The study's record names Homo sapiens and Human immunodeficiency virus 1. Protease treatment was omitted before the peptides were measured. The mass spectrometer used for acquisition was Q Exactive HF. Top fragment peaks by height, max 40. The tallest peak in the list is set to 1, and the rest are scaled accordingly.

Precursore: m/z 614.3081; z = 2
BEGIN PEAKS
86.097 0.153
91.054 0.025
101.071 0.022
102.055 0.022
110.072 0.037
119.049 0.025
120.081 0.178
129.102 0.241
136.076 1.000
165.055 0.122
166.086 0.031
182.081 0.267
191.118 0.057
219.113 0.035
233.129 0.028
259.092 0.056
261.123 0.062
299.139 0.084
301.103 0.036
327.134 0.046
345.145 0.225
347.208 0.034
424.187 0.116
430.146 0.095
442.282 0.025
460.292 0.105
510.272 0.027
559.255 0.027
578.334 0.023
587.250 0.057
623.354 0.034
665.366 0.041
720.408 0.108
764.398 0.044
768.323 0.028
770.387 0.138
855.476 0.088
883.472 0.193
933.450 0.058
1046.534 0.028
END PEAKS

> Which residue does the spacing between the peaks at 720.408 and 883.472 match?
It works out to 163.064, which fits tyrosine (Y) (residue mass 163.063).

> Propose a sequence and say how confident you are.
  FAKIPYYYY: very strong

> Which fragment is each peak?
136.076 → Imm-Y
182.081 → y1
345.145 → y2
883.472 → b7
120.081 → Imm-F
86.097 → Imm-L/I
424.187 → PYY internal
720.408 → b6
460.292 → b4
855.476 → a7
261.123 → PY internal
191.118 → a2
587.250 → PYYY internal
327.134 → y2-H2O
219.113 → b2
347.208 → b3
768.323 → y5
1046.534 → b8
233.129 → PY-CO internal
442.282 → b4-H2O

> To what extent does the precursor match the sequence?
The calculated m/z is 614.3079, so the error is +0.4 ppm.

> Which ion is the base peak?
Ion Imm-Y is the peak at m/z 136.076: the immonium ion of tyrosine.